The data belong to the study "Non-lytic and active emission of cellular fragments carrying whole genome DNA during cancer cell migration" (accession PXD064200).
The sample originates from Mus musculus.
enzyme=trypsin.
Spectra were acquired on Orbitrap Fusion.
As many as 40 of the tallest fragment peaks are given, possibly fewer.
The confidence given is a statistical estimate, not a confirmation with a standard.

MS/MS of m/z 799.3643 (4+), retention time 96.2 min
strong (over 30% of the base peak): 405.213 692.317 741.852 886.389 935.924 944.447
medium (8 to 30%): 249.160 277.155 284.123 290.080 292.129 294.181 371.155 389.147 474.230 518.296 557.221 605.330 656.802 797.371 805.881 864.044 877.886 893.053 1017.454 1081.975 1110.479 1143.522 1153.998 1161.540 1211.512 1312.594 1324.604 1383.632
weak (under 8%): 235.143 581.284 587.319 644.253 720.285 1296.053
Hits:
1. LYQLSPADSGEYVC[+58.0055]QVAGSSHPEHEASFK [0.99]
Modified residues: carboxymethylation on C14 | Chemical formula: C139H204N36O49S | Explained intensity: 91% | Protein's organism: Mus musculus | Residues the ladder does not order: L1-Y2, P6-A7, G18-H21, P22-S27, F28-K29
Identified fragments: 249.160 = a_2 | 277.155 = b_2 | 284.123 = PAD internal | 290.080 = C[+58.0055]Q internal | 292.129 = YQ internal | 294.181 = y_2 | 371.155 = SPAD internal | 389.147 = VC[+58.0055]Q internal | 405.213 = b_3 | 518.296 = b_4 | 557.221 = PADSGE internal | 587.319 = b_5-18 | 605.330 = b_5 | 656.802 = y_12^2 | 692.317 = y_13^2 | 741.852 = y_14^2 | 797.371 = y_15-17^2 | 805.881 = y_15^2 | 864.044 = y_24^3 | 886.389 = y_16^2 | 893.053 = y_25^3 | 935.924 = y_17^2 | 944.447 = y_8 | 1017.454 = y_18^2 | 1081.975 = y_19^2 | 1110.479 = y_20^2 | 1143.522 = b_11-18 | 1153.998 = y_21^2 | 1161.540 = b_11 | 1211.512 = y_22^2 | 1312.594 = y_12 | 1324.604 = b_12 | 1383.632 = y_13